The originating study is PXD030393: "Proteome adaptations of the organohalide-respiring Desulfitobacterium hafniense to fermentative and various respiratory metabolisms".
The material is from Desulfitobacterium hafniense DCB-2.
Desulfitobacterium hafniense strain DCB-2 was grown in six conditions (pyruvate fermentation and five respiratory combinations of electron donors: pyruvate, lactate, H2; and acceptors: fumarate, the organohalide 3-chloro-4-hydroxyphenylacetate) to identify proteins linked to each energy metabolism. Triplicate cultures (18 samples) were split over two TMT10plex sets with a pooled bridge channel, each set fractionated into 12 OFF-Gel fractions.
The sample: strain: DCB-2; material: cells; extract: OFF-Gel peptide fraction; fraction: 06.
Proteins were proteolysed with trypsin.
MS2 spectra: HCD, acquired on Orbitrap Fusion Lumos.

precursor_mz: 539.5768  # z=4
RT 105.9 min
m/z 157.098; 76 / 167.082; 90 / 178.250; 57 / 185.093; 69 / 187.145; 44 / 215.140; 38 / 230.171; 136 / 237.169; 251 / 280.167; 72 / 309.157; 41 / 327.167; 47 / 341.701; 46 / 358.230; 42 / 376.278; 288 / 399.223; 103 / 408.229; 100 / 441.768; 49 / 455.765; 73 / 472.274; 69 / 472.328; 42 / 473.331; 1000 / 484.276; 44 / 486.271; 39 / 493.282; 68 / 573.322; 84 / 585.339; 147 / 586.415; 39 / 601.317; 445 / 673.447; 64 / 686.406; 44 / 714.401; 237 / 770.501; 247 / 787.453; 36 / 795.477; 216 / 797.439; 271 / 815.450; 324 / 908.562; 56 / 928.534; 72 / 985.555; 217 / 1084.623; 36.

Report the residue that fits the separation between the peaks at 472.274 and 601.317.
Here the gap is 129.043, a match for glutamate (E) with its residue mass of 129.043.

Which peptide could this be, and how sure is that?
  [TMT6plex]-QGGELTIGVSTLPSLPK[TMT6plex] (confidence 99%)

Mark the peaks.
int GV at 157.098, int PS-H2O at 167.082, int PS at 185.093, int LT-CO at 187.145, int LT at 215.140, intact tag at 230.171, y2++ at 237.169, b1 at 358.230, y1 at 376.278, int STLP at 399.223, b3 at 472.274, y2 at 473.331, a4 at 573.322, y3 at 586.415, b4 at 601.317, y4 at 673.447, a5 at 686.406, b5 at 714.401, y5 at 770.501, a6 at 787.453, b6-H2O at 797.439, b6 at 815.450, b7 at 928.534, b8 at 985.555, b9 at 1084.623

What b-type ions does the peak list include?
b1, b3, b4, b5, b6, b7, b8 and b9.